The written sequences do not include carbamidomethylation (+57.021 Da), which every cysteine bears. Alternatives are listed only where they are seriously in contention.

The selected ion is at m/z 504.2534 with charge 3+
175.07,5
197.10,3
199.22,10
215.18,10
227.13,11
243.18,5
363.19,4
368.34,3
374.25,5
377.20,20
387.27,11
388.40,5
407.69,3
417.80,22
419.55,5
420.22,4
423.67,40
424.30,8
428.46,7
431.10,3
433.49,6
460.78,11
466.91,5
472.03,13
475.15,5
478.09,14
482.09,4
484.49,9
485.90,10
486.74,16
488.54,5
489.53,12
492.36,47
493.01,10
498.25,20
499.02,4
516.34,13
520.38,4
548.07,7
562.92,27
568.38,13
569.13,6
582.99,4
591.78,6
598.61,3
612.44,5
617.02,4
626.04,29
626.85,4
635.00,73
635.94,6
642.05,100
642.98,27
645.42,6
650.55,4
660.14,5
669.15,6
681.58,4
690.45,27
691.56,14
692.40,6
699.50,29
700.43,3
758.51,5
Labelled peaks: no ion series assigned
Peptide candidates: no peptide assigned

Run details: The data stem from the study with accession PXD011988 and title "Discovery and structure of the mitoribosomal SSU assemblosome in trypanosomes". Sample from Trypanosoma brucei brucei TREU927. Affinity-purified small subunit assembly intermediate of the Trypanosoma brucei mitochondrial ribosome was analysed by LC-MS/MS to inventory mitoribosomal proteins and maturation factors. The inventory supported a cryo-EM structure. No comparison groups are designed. The sample: strain: TREU927; material: affinity-purified mitoribosomal small subunit assembly intermediate. Protease: trypsin. The data come from LTQ Orbitrap Elite. Fragment m/z values are accurate only to about 0.5.